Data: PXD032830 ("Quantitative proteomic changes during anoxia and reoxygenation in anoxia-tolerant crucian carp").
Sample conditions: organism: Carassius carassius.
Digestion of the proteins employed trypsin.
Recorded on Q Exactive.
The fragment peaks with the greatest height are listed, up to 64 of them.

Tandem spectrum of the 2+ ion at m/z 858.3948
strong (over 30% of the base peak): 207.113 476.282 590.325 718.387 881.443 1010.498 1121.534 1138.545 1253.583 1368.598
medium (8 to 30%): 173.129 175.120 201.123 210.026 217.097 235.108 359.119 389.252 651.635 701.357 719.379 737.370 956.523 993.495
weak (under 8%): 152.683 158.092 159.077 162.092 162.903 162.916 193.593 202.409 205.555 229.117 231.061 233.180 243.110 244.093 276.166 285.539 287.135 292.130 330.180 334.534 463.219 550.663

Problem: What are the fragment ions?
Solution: 175.120 [y1 +R]; 276.166 [y2 +T]; 389.252 [y3 +L]; 476.282 [y4 +S]; 590.325 [y5 +N]; 718.387 [y6 +Q]; 881.443 [y7 +Y]; 1010.498 [y8 +E]; 1138.545 [y9 +Q]; 1253.583 [y10 +D]; 1368.598 [y11 +D]; 235.108 [b2 +FS]; 463.219 [b4 +ID]; 158.092 [y1-17]; 701.357 [y6-17]; 1121.534 [y9-17]; 217.097 [b2-18]; 330.180 [b3-18]; 207.113 [a2]; 173.129 [internal-SI-28]; 201.123 [internal-SI]; 229.117 [internal-ID]; 231.061 [internal-DD]; 243.110 [internal-QN]; 244.093 [internal-DQ]; 292.130 [internal-YQ]; 359.119 [internal-DDQ]

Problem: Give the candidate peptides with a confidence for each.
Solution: FSIDDQEYQNSLTR [confident, 99%]